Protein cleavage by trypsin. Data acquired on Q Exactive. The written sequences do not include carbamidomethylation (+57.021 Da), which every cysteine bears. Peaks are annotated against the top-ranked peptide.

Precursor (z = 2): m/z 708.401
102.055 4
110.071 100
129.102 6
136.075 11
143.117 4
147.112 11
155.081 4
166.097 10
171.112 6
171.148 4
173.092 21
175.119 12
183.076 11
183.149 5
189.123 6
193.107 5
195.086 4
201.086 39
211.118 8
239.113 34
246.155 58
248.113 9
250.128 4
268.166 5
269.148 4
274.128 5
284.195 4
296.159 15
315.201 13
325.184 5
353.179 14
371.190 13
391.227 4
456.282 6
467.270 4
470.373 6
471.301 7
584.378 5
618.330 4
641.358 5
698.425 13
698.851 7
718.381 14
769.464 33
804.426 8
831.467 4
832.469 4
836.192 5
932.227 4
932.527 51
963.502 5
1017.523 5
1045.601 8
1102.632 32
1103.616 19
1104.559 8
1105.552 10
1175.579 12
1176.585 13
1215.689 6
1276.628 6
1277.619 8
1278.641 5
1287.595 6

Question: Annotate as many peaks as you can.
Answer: y1+ +K at 147.112, y3+ +PA at 315.201, y4+ +R at 471.301, y6+ +NL at 698.425, y7+ +A at 769.464, y8+ +Y at 932.527, y9+ +L at 1045.601, y10+ +G at 1102.632, b2+ +EA at 201.086, b4+ +LG at 371.190, y1-H2O+ at 129.102, b2-H2O+ at 183.076, b3-H2O+ at 296.159, b4-H2O+ at 353.179, a1+ at 102.055, a2+ at 173.092, int(LG-CO) at 143.117, int(LG) at 171.112, int(LGL) at 284.195, Y immonium at 136.075

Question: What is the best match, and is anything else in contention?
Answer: EALGLYANLRPAK, probability 0.99

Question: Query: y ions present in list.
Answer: y1, y3, y4, y6, y7, y8, y9 and y10.